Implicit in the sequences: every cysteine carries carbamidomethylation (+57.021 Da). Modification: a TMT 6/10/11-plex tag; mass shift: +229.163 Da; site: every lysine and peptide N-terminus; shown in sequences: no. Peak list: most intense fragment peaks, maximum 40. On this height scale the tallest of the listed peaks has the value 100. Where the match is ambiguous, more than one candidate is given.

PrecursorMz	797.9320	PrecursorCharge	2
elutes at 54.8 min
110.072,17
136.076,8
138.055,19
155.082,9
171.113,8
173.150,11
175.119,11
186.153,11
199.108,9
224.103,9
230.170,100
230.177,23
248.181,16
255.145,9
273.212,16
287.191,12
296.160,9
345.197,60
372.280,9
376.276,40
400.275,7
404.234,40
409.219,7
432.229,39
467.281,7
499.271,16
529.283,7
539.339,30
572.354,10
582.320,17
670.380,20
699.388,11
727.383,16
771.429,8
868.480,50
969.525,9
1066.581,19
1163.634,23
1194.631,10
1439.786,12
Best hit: DSPPTPTMYK (high)
Molecular formula: C66[13C]8H117N13[15N]2O21S; Matched intensity: 68%; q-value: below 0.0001; Source protein: Palmitoyltransferase ZDHHC5 (ZDHHC5, Q9C0B5); Protein positions: 344-353; Protein's organism: Homo sapiens; Neutral mass: 1593.849 Da
Assigned peaks: 376.28: y1 +K, 539.34: y2 +Y, 670.38: y3 +M, 771.43: y4 +T, 868.48: y5 +P, 969.53: y6 +T, 1066.58: y7 +P, 1163.63: y8 +P, 582.32: y8 2+, 345.20: b1 +D, 432.23: b2 +S, 529.28: b3 +P, 727.38: b5 +PT, 404.23: a2, 699.39: a5, 171.11: PT-CO internal, 199.11: PT internal, 296.16: PPT internal, 136.08: imm(Y), 230.17: tag ion

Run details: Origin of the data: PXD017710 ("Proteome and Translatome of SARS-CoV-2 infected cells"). The sample was obtained from Homo sapiens. Recorded for this sample: run type: fraction series; material: cells; fraction: 4. The protein sample was treated with trypsin for digestion. Fragment spectra were generated by HCD and measured on Q Exactive HF.